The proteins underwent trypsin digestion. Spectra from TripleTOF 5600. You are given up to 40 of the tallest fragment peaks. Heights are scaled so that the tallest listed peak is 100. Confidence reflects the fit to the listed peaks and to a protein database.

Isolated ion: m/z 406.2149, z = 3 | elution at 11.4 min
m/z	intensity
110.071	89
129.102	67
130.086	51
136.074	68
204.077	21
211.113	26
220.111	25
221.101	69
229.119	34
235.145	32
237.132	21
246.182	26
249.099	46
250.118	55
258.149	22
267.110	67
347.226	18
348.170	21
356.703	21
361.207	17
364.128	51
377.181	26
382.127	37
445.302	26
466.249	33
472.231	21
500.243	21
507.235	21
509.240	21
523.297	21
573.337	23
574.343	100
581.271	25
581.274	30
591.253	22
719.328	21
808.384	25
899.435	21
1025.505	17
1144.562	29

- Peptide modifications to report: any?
  No modifications to list.

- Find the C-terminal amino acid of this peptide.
  K, lysine.

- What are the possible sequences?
  1. AKEHDLNYVK | firm, 99%

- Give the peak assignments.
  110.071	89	H immonium
129.102	67	y1-H2O
130.086	51	y1-NH3
136.074	68	Y immonium
204.077	21	n/a
211.113	26	n/a
220.111	25	n/a
221.101	69	n/a
229.119	34	n/a
235.145	32	n/a
237.132	21	n/a
246.182	26	y2
249.099	46	n/a
250.118	55	n/a
258.149	22	n/a
267.110	67	n/a
347.226	18	n/a
348.170	21	n/a
356.703	21	n/a
361.207	17	n/a
364.128	51	n/a
377.181	26	n/a
382.127	37	n/a
445.302	26	n/a
466.249	33	b4
472.231	21	n/a
500.243	21	y8-H2O 2+
507.235	21	n/a
509.240	21	n/a
523.297	21	y4
573.337	23	n/a
574.343	100	n/a
581.271	25	b5
581.274	30	n/a
591.253	22	n/a
719.328	21	n/a
808.384	25	b7
899.435	21	n/a
1025.505	17	n/a
1144.562	29	n/a

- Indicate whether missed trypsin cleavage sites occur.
  1; cleavage was missed after K2.

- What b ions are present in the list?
  b4, b5 and b7.

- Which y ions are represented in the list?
  y2 and y4.

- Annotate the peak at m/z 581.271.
  The peak at m/z 581.271 is the ion b5, which here means the first 5 residues (AKEHD), charge 1+.